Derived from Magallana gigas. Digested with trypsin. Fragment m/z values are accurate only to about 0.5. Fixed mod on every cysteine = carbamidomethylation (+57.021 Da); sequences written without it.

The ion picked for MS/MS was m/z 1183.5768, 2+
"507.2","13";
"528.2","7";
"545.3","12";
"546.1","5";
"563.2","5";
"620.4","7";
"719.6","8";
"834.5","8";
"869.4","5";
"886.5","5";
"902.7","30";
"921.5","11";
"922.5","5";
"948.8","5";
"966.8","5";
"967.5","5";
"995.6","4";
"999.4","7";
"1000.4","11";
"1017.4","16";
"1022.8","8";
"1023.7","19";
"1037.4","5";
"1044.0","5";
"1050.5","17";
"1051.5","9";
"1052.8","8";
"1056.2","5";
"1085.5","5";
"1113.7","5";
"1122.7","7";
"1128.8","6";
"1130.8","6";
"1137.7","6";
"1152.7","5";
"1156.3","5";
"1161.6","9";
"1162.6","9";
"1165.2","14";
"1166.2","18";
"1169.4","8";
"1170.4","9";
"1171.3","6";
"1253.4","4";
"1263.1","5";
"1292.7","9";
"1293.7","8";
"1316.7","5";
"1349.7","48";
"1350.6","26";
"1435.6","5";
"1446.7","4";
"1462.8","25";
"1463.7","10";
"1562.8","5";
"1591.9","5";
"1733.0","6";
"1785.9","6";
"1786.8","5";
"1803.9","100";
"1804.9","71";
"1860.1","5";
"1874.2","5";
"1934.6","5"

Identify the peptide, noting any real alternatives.
FNATEPDELGLEESDVINVFK, almost certain

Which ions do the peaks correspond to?
  507.2 y4
  620.4 y5 +I
  719.6 y6 +V
  834.5 y7 +D
  921.5 y8 +S
  1050.5 y9 +E
  1292.7 y11 +LE
  1349.7 y12 +G
  1462.8 y13 +L
  1591.9 y14 +E
  1803.9 y16 +PD
  902.7 y16²⁺
  563.2 b5
  1017.4 b9
  1316.7 b12 +GLE
  1161.6 y10-H2O
  1162.6 y10-NH3
  1785.9 y16-H2O
  1044.0 y19-H2O²⁺
  545.3 b5-H2O
  999.4 b9-H2O
  1000.4 b9-NH3
  1169.4 b11-H2O
  1170.4 b11-NH3
  922.5 y8 isotope
  1051.5 y9 isotope
  1171.3 b11-NH3 isotope
  1293.7 y11 isotope
  1350.6 y12 isotope
  1463.7 y13 isotope
  1804.9 y16 isotope

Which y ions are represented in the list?
y4, y5, y6, y7, y8, y9, y11, y12, y13, y14 and y16.

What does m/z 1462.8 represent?
The peak at m/z 1462.8 is the ion y13, which here means the last 13 residues (LGLEESDVINVFK), charge 1+.

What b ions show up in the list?
b5, b9 and b12.

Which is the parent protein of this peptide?
Ephexin-1 (A0A8W8JUA0), residues 1540 to 1560 (other genes whose proteins hold it: 2).